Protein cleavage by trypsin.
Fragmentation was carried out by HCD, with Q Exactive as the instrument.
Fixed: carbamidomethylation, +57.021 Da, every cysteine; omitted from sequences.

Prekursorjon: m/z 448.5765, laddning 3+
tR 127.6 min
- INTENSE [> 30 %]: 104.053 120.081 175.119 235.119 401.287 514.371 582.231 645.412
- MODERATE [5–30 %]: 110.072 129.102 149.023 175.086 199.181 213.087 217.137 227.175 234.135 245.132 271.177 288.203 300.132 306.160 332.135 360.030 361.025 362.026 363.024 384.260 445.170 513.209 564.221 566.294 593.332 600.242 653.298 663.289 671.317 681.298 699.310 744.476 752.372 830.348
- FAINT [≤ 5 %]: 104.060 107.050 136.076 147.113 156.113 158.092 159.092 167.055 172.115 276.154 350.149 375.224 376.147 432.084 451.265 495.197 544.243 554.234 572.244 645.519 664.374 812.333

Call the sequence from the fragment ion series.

Neutral precursor mass: 1342.708 Da, from m/z 448.5765 at charge 3+.

y ions, from the C-terminus, starting at water plus a proton (19.018):
y1 175.119: +156.101 = R
y2 288.203: +113.084 = L/I
y3 401.287: +113.084 = L/I
y4 514.371: +113.084 = L/I
y5 645.412: +131.041 = M
y6 744.476: +99.064 = V
Intact peptide (MH+) less the final y ion: 599.24 = a stretch of undetermined residues

Reading from the N-terminal end, the b series starts at a proton (1.007):
b2 235.119: +234.112 = a mass that would fit A + Y, or F + S, or H + P
b3 350.149: +115.030 = D
b4 513.209: +163.060 = Y
b5 600.242: +87.033 = S
b6 699.310: +99.068 = V
b7 830.348: +131.038 = M

Together the steps give {234.112}DYSVMLLLR, with each open stretch written as its mass. Any L could be I.

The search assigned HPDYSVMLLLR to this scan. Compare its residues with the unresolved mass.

234.112 Da is HP, whose residues add up to 234.112.
Total: 1342.707 Da calculated, 1342.708 Da from the precursor.

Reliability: firm, 99%
Explained peaks: immonium M 104.053, immonium H 110.072, immonium Y 136.076, y1-NH3 158.092, y1 175.119, int LL-CO 199.181, int PD 213.087, int ML-CO 217.137, int LL 227.175, b2 235.119, int ML 245.132, y2-NH3 271.177, y2 288.203, b3-H2O 332.135, b3 350.149, int PDY 376.147, y3-NH3 384.260, y3 401.287, b4-H2O 495.197, b4 513.209, y4 514.371, a5 572.244, b5-H2O 582.231, b5 600.242, y5 645.412, a6 671.317, b6-H2O 681.298, b6 699.310, y6 744.476, b7-H2O 812.333, b7 830.348